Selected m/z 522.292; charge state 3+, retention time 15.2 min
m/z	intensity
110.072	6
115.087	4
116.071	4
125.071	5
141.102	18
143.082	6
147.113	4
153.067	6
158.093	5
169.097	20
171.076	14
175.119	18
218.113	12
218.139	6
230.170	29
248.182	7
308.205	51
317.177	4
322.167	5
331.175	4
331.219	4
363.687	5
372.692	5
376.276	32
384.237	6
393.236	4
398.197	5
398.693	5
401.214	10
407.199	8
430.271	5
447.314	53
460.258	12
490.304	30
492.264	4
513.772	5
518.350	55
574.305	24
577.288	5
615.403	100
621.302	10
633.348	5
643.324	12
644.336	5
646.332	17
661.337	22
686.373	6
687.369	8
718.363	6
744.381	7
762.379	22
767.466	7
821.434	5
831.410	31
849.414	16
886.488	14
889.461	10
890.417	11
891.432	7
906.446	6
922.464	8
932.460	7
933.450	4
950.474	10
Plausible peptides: {"[TMT6plex]-TENSTSTPAAK[TMT6plex]": "99%"}
Theoretical neutral mass: 1563.8510 Da | Matched intensity: 61% | From protein: Histone H1.0 (H1-0, P43278) | Taxon: Rattus norvegicus | Measured neutral mass: 1563.854 Da | Order not fixed by the main ion series: none
Peaks accounted for: 115.087 = internal-AA-CO | 141.102 = internal-PA-CO | 143.082 = internal-AA | 169.097 = internal-PA | 230.170 = cleaved tag | 308.205 = y4(2+) | 331.219 = b1 | 376.276 = y1 | 393.236 = y6-H2O(2+) | 447.314 = y2 | 460.258 = b2 | 518.350 = y3 | 574.305 = b3 | 615.403 = y4 | 643.324 = b4-H2O | 661.337 = b4 | 744.381 = b5-H2O | 762.379 = b5 | 831.410 = b6-H2O | 849.414 = b6 | 932.460 = b7-H2O

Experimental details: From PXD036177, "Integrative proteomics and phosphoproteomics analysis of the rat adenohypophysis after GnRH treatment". This one is from Rattus norvegicus. Sample conditions: material: adenohypophysis; multiplexed conditions: negative control and GnRH (gonadorelin) treated. Digest: trypsin. Fragmentation: HCD; instrument: Q Exactive HF.